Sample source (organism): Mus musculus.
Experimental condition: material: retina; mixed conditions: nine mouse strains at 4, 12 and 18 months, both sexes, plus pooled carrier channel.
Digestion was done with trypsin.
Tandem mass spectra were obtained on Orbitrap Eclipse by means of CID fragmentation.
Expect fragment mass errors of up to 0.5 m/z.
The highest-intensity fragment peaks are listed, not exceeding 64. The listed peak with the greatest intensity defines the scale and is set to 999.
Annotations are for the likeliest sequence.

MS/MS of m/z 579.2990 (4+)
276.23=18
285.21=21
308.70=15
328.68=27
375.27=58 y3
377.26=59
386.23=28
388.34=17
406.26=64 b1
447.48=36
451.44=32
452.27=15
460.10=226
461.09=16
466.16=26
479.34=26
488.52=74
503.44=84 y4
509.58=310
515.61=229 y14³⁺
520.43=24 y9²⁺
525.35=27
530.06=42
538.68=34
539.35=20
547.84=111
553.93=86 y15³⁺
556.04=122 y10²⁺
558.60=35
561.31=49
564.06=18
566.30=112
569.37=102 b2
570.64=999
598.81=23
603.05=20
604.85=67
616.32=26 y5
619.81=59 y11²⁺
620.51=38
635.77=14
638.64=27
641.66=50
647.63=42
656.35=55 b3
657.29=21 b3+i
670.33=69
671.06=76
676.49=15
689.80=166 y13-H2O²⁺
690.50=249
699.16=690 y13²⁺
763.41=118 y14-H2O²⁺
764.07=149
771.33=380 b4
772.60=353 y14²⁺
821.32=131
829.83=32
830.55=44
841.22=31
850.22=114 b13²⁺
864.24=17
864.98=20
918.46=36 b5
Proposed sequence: (+304.21)-TYSDFGTQAHTGQLQSIR - confident
Modifications: a TMTpro tag on the N-terminus
Formula: C94[13C]7H157N27[15N]2O33
Theoretical neutral mass: 2313.1674 Da
Precursor mass error: -0.2 ppm
Matched intensity: 44%
Bond coverage: 11 of 17
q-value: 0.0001
Source protein: Beta-crystallin A2 (Cryba2, Q9JJV1)
Precursor neutral mass: 2313.167 Da
Order taken from the database: G6-T7, H10-Q13, S16-R18